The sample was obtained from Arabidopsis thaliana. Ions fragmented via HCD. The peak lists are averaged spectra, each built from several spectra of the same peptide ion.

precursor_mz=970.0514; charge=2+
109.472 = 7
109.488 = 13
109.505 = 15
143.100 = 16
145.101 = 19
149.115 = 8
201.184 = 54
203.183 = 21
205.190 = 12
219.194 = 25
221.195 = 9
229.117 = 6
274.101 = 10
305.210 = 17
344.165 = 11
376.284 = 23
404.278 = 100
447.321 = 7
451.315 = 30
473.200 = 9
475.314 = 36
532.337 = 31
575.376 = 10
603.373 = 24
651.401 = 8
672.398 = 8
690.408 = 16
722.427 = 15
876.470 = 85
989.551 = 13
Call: [iTRAQ8plex]-VAGASADILDAAEK[iTRAQ8plex] (99%)
Monoisotopic mass: 1938.0883 Da
Explained intensity: 67%
Cleavages seen: 10 of 13
Source protein: Nodulin-related protein 2 (At1g13930, Q9XI93)
Residues: 67-80
Species: Arabidopsis thaliana
Peak labels: 404.28 -> b1, 876.47 -> b7, 475.31 -> b2, 532.34 -> b3, 451.32 -> y1, 603.37 -> b4, 376.28 -> a1, 305.21 -> whole tag, 690.41 -> b5, 722.43 -> y4, 989.55 -> b8, 274.10 -> int SAD, 575.38 -> a4, 651.40 -> y3, 672.40 -> b5-H2O, 447.32 -> a2, 229.12 -> int DI